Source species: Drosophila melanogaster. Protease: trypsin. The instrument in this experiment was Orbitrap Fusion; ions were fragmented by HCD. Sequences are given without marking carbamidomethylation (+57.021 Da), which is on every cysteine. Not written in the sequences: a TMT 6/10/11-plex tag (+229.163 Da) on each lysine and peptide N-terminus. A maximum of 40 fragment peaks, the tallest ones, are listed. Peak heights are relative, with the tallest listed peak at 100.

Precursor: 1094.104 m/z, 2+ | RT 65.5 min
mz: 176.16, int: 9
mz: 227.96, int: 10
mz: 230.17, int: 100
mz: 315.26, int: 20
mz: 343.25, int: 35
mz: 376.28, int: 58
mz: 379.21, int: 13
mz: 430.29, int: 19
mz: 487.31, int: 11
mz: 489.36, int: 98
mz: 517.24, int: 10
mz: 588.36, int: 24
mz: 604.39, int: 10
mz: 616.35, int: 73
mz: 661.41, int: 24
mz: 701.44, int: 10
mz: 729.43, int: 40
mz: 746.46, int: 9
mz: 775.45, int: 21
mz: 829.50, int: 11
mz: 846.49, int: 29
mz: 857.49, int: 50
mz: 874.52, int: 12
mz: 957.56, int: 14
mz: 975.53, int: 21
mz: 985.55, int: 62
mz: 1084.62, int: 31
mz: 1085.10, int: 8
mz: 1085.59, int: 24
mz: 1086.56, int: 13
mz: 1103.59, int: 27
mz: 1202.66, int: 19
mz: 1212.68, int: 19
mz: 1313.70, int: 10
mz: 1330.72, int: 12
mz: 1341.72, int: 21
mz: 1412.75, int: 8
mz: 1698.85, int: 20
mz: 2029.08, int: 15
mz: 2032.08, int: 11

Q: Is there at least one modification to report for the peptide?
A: Modifications to report: none.

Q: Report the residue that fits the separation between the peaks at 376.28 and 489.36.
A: Observed difference: 113.08. Matching residue: leucine or isoleucine (L/I). Residue mass: 113.08.

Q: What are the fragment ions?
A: y1 = 376.28, y2 = 489.36, y3 = 604.39, y4 = 661.41, y5 = 775.45, y6 = 846.49, y7 = 975.53, y8 = 1103.59, y9 = 1202.66, y10 = 1330.72, b1 = 343.25, b2 = 430.29, b3 = 487.31, b4 = 616.35, b5 = 729.43, b6 = 857.49, b7 = 985.55, b8 = 1084.62, b9 = 1212.68, b10 = 1341.72, b11 = 1412.75, b14 = 1698.85, y8-NH3 = 1086.56, y10-NH3 = 1313.70, a1 = 315.26, a4 = 588.36, a5 = 701.44, a6 = 829.50, a7 = 957.56, precursor-H2O²⁺ = 1085.10, precursor-NH3²⁺ = 1085.59, intact tag = 230.17

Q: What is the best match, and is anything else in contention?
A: LSGELQQVQEANGDIK
Probability: 0.99

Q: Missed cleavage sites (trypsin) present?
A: The peptide contains none.

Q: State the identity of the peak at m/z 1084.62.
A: m/z 1084.62 corresponds to b8, i.e. the first 8 residues (LSGELQQV), charge 1+.